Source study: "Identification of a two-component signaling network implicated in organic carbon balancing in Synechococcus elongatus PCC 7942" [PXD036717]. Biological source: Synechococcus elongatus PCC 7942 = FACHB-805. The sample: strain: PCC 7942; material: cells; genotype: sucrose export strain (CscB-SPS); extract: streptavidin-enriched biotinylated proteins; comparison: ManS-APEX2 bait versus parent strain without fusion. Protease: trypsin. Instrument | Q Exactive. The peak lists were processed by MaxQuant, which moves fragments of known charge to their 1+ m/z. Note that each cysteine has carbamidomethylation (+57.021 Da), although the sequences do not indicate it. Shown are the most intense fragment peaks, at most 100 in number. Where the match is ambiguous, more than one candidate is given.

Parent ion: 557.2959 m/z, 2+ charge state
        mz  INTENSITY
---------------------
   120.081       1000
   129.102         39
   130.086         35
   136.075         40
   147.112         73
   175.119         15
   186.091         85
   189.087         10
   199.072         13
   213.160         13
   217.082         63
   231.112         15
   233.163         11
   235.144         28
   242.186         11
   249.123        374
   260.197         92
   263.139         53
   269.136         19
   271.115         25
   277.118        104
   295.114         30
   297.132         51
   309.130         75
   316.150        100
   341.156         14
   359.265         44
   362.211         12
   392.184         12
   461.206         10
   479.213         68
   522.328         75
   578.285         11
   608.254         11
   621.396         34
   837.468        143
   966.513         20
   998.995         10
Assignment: FESEVYVLK
Est. probability: 99%
Runners-up: none found
PTMs: none
Monoisotopic mass: 1112.5754 Da
Mass error: +1.7 ppm
Cleavages seen: 7 of 8
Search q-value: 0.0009
From protein: Elongation factor Tu (tuf, P33171)
Organism: Synechococcus elongatus
Observed mass: 1112.577 Da
Residues the ladder does not order: S3-E4
Assigned peaks:
Imm-F 120.081
y1-H2O 129.102
y1-NH3 130.086
Imm-Y 136.075
y1 147.112
internal ES-CO 189.087
internal ES-H2O 199.072
internal VL 213.160
internal ES 217.082
internal VY-CO 235.144
y2-H2O 242.186
a2 249.123
y2 260.197
internal VY 263.139
b2 277.118
internal SEV 316.150
y3 359.265
internal EVY 392.184
internal SEVY 479.213
y4 522.328
y5 621.396
y7 837.468
y8 966.513